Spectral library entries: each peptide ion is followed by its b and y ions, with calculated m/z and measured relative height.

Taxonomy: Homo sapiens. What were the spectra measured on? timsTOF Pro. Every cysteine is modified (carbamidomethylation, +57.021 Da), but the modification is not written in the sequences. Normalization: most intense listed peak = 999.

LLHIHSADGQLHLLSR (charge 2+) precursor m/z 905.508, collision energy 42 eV
262.151 298 y2
364.234 999 b3
375.235 163 y3
477.318 807 b4
488.319 257 y4
614.377 571 b5
625.378 273 y5
701.409 196 b6
738.462 204 y6
772.446 94 b7
866.521 90 y7
887.473 257 b8
923.542 261 y8
1038.569 367 y9
1072.553 98 b10
1109.606 281 y10
1185.637 94 b11
1196.638 261 y11
1333.697 110 y12
1446.781 90 y13

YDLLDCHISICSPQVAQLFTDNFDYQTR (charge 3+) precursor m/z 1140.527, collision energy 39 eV
276.167 957 y2
392.182 294 b3
404.225 589 y3
505.266 484 b4
567.289 368 y4
620.293 641 b5
653.789 610 y10++
682.315 484 y5
710.331 210 y11++
774.360 999 y12++
809.878 683 y13++
829.384 421 y6
901.416 558 b15++
936.935 631 b16++
943.427 536 y7
971.968 820 y16++
1000.964 147 b17++
1030.466 620 b8
1057.506 421 b18++
1058.454 442 y8
1095.500 673 y18++
1117.498 294 b9
1131.040 273 b19++
1152.042 579 y19++
1159.501 252 y9
1181.564 284 b20++
1230.582 568 b10
1239.077 263 b21++
1296.099 631 b22++
1306.570 263 y10
1369.633 915 b23++
1400.645 652 y23++
1419.654 252 y11
1427.147 778 b24++
1508.678 368 b25++
1547.713 105 y12
1618.750 252 y13
1623.231 326 b27++

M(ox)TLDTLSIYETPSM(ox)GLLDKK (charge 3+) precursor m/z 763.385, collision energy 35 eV
249.090 788 b2
275.208 951 y2
362.174 375 b3
390.235 509 y3
477.201 538 b4
502.776 999 y9++
503.319 259 y4
553.300 528 y10++
578.249 202 b5
617.821 106 y11++
673.424 423 y6
691.333 739 b6
699.353 586 y12++
755.895 355 y13++
778.365 547 b7
799.411 528 y14++
820.460 240 y7
855.953 451 y15++
891.449 643 b8
906.477 471 y16++
907.492 615 y8
963.990 720 y17++
1004.544 230 y9
1020.532 230 y18++
1054.513 192 b9
1071.056 202 y19++
1071.521 749 b19++
1105.592 394 y10
1234.635 557 y11
1397.698 605 y12

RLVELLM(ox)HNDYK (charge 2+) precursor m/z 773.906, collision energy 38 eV
310.176 999 y2
369.261 951 b3
425.203 709 y3
539.246 983 y4
611.388 564 b5
676.305 725 y5
724.472 161 b6

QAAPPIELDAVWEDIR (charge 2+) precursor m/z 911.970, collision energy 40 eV
200.103 623 b2
271.140 999 b3
288.203 367 y2
368.193 401 b4
403.230 606 y3
532.273 632 y4
578.330 256 b6
707.372 265 b7
718.352 675 y5
817.420 640 y6
820.456 393 b8
888.457 350 y7
935.483 213 b9
1003.484 222 y8
1006.520 640 b10
1105.589 470 b11
1116.568 401 y9
1245.611 222 y10
1358.695 307 y11
1455.748 230 y12
1535.738 179 b14
1552.801 615 y13
1623.838 94 y14

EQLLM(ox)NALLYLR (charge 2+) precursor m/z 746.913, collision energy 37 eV
258.108 383 b2
288.203 209 y2
371.193 338 b3
451.266 999 y3
484.277 293 b4
564.350 482 y4
631.312 259 b5
677.434 333 y5
745.355 60 b6
748.472 328 y6
862.515 412 y7
929.476 194 b8
1009.550 278 y8
1122.634 388 y9
1235.718 104 y10

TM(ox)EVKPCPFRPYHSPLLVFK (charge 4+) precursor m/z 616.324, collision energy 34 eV
249.090 752 b2
294.181 999 y2
358.739 430 y6++
378.133 473 b3
393.250 494 y3
477.201 537 b4
480.220 666 b8++
506.334 376 y4
552.316 709 y9++
600.842 677 y10++
605.296 612 b5
619.418 924 y5
716.471 795 y6
761.863 838 b12++
800.954 430 y13++
803.503 107 y7
830.392 473 b13++
873.908 430 b14++
880.969 795 y14++
929.495 269 y15++
940.561 344 y8
978.977 548 b16++
1085.053 784 b18++

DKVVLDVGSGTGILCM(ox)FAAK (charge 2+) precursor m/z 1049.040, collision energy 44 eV
244.129 660 b2
289.187 478 y3
343.198 782 b3
436.255 504 y4
442.266 426 b4
555.350 999 b5
583.291 530 y5
670.377 452 b6
743.321 495 y6
769.445 539 b7
826.467 209 b8
856.406 521 y7
913.499 252 b9
1026.511 530 y9
1128.589 113 b12
1184.580 217 y11
1241.674 417 b13
1271.612 104 y12
1328.634 87 y13
1354.758 252 b14
1427.702 174 y14

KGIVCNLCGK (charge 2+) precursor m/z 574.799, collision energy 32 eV
299.208 450 b3
364.165 464 y3
398.276 999 b4
477.249 345 y4
558.307 211 b5
591.292 331 y5
672.350 528 b6
751.323 514 y6
785.434 598 b7
850.391 605 y7
945.464 70 b8
963.475 380 y8
1002.486 429 b9
1020.497 436 y9

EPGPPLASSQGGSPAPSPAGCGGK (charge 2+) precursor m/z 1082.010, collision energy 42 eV
421.186 999 y4
478.208 411 y5
591.314 147 b6
646.298 588 y7
733.330 485 y8
830.383 676 y9
836.415 999 b9
964.473 529 b10
998.472 646 y11
1085.504 191 y12
1142.526 206 y13
1199.547 367 y14
1262.601 397 b14
1501.670 176 y17

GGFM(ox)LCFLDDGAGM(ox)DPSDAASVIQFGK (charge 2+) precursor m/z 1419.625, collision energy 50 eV
351.203 999 y3
479.261 978 y4
522.238 107 b5
592.345 473 y5
682.269 580 b6
691.414 311 y6
778.446 440 y7
849.483 150 y8
920.520 537 y9
942.421 473 b8
1172.475 107 b10
1219.632 236 y12
1300.534 279 b12
1538.716 226 y15
1619.617 236 b15

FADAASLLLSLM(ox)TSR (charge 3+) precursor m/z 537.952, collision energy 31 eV
334.140 999 b3
412.221 915 y7++
510.234 732 y4
623.318 633 y5
676.330 661 b7
710.350 957 y6
823.434 338 y7
936.518 802 y8

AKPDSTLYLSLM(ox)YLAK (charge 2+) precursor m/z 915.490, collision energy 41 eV
331.234 97 y3
412.219 221 b4
494.297 645 y4
499.251 424 b5
600.299 256 b6
641.333 336 y5
713.383 752 b7
841.449 186 y7
954.533 840 y8
1117.596 999 y9
1189.646 354 b11

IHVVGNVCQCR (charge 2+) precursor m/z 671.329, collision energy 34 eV
251.150 752 b2
350.219 679 b3
449.287 506 b4
719.420 801 b7
893.372 999 y7
992.440 740 y8
1091.508 691 y9